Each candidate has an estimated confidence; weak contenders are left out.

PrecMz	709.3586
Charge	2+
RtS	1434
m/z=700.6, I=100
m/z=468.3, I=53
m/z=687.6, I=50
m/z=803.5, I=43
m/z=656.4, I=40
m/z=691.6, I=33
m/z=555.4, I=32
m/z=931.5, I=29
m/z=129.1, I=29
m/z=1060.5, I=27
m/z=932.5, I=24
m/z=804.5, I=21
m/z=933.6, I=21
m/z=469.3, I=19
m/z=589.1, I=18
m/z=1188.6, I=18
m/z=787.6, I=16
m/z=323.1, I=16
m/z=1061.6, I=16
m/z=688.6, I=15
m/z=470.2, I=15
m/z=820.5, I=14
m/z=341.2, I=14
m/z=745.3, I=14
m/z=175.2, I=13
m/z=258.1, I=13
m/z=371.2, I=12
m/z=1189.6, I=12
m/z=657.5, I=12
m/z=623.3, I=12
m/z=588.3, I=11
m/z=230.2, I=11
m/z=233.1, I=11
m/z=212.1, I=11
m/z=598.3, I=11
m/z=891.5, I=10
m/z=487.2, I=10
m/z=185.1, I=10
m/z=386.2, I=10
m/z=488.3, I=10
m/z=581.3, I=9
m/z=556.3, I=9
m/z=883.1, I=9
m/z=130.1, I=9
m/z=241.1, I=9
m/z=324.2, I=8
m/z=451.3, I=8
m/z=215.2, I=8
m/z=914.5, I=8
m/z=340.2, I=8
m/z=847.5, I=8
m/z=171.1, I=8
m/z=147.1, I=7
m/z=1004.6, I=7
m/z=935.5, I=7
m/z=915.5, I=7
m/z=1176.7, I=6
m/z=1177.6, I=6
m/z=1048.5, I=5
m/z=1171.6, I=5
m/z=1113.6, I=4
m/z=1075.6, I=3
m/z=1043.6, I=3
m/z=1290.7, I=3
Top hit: QTQEQFTSPPVR
Probability correct: 0.99
Mods: none | Formula: C61H96N18O21 | Theoretical neutral mass: 1416.6997 Da | Bond coverage: 9 of 11 | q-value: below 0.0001 | Order taken from the database: Q1-T2, P10-V11
Peak identities: y1 175.2; y3 371.2; y4 468.3; y5 555.4; y6 656.4; y7 803.5; y8 931.5; y9 1060.5; y10 1188.6; b2 230.2; b4 487.2; y4-17 451.3; y8-17 914.5; y9-17 1043.6; y10-17 1171.6; b2-18 212.1; b3-18 340.2; b3-17 341.2; b5-17 598.3; b6-17 745.3; parent-18^2 700.6; y5 isotope 556.3; y6 isotope 657.5; y7 isotope 804.5; y9 isotope 1061.6; y10 isotope 1189.6

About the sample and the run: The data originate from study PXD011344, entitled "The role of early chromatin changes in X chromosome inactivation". The sample was sourced from Mus musculus. Experimental condition: strain: TX1072 female embryonic stem cell line or derived clone; material: embryonic stem cell nuclear extract; extract: anti-FLAG immunoprecipitation, on-bead digest. Protein cleavage by trypsin. Precursors were fragmented using HCD; instrument: Orbitrap Fusion. Fragments were measured at unit resolution, so match them within 0.5 m/z.